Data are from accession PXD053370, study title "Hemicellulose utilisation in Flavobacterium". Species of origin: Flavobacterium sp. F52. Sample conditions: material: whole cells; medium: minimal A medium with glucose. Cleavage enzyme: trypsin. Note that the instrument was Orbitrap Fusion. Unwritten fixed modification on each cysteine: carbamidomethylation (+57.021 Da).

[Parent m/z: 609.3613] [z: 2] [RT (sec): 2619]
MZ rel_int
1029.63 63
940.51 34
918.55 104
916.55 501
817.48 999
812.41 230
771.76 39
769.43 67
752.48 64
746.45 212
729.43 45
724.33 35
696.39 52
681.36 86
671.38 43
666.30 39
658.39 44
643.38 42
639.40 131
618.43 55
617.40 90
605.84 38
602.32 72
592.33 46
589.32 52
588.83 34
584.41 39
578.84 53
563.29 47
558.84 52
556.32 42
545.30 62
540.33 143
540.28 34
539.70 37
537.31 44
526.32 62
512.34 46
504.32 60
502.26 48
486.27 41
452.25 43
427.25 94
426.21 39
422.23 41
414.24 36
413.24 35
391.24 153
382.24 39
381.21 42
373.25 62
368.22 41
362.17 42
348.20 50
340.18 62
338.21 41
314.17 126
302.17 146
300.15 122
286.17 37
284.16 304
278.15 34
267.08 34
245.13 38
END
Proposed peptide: TSLVAELILMK [confident, 99%]
Modified residues: none
Error: -1.7 ppm
Share of listed intensity explained: 51%
Observed mass: 1216.708 Da
Residues whose order the peaks leave open: M10-K11
What each peak is: 817.48 y7, 916.55 y8, 284.16 b3-H2O, 746.45 y6, 391.24 y3, 302.17 b3, 300.15 internal VAE, 427.25 internal AELI, 617.40 y5, 1029.63 y9, 504.32 y4, 558.84 y10++, 696.39 b7-H2O, 729.43 y6-NH3, 278.15 y2